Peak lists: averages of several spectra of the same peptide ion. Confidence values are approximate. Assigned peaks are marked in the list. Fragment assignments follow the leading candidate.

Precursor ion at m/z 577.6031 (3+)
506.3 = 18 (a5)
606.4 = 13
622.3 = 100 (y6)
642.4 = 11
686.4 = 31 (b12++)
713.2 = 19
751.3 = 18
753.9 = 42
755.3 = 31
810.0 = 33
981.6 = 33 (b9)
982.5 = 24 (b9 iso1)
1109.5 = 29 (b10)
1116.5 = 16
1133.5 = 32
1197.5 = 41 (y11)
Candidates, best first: {"LLLGHASEC[+57.0215]QM[+15.9949]DGAGR": 0.90}
Formula: C69H115N23O25S2
Explained intensity: 56%
Protein match: Transcriptional regulator MraZ (mraZ, P22186)
Protein positions: 76-91
Taxon: Escherichia coli
Order not shown by the fragments: L1-H5, A6-C9, M11-D12, G13-R16

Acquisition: The sample originates from Escherichia coli. Fragmentation mode: HCD. Fragment tolerance: 0.5 m/z.